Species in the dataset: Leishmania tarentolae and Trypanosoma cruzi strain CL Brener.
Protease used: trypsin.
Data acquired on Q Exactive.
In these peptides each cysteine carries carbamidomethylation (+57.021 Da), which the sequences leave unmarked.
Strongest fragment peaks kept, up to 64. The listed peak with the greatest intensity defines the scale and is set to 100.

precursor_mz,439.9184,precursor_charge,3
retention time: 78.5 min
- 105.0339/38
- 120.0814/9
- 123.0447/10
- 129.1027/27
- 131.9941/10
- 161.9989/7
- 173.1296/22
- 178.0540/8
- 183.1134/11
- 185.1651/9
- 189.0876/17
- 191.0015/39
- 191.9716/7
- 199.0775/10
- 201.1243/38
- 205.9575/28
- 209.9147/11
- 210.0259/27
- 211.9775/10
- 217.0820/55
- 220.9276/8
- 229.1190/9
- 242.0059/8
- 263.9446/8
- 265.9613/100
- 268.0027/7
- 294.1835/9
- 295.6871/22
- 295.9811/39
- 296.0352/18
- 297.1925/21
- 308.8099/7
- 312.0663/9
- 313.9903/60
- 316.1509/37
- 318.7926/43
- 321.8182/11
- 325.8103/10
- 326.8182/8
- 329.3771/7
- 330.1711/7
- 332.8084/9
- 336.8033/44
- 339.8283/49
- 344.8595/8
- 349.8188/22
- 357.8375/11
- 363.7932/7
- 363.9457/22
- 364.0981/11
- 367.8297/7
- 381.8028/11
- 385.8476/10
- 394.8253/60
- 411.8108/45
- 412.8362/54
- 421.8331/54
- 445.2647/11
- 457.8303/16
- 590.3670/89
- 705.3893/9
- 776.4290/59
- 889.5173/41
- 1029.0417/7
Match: ISEVIADPAKFK 0.99
Modifications: none
Elemental formula: C61H100N14O18
Matched intensity: 28%
Cleavages seen: 7 of 11
Protein: 40S ribosomal protein S18, putative (Tc00.1047053506679.100, Q4E093)
Protein positions: 68-79
Species: Trypanosoma cruzi
What each peak is:
- 105.0339/38 n/a
- 120.0814/9 Imm-F
- 123.0447/10 n/a
- 129.1027/27 y1-H2O
- 131.9941/10 n/a
- 161.9989/7 n/a
- 173.1296/22 a2
- 178.0540/8 n/a
- 183.1134/11 b2-H2O
- 185.1651/9 n/a
- 189.0876/17 n/a
- 191.0015/39 n/a
- 191.9716/7 n/a
- 199.0775/10 n/a
- 201.1243/38 b2
- 205.9575/28 n/a
- 209.9147/11 n/a
- 210.0259/27 n/a
- 211.9775/10 n/a
- 217.0820/55 n/a
- 220.9276/8 n/a
- 229.1190/9 n/a
- 242.0059/8 n/a
- 263.9446/8 n/a
- 265.9613/100 n/a
- 268.0027/7 n/a
- 294.1835/9 y2
- 295.6871/22 y5++
- 295.9811/39 n/a
- 296.0352/18 n/a
- 297.1925/21 int PAK
- 308.8099/7 n/a
- 312.0663/9 n/a
- 313.9903/60 n/a
- 316.1509/37 int SEV
- 318.7926/43 n/a
- 321.8182/11 n/a
- 325.8103/10 n/a
- 326.8182/8 n/a
- 329.3771/7 n/a
- 330.1711/7 b3
- 332.8084/9 n/a
- 336.8033/44 n/a
- 339.8283/49 n/a
- 344.8595/8 n/a
- 349.8188/22 n/a
- 357.8375/11 n/a
- 363.7932/7 n/a
- 363.9457/22 n/a
- 364.0981/11 n/a
- 367.8297/7 n/a
- 381.8028/11 n/a
- 385.8476/10 n/a
- 394.8253/60 n/a
- 411.8108/45 n/a
- 412.8362/54 n/a
- 421.8331/54 n/a
- 445.2647/11 y8++
- 457.8303/16 n/a
- 590.3670/89 y5
- 705.3893/9 y6
- 776.4290/59 y7
- 889.5173/41 y8
- 1029.0417/7 n/a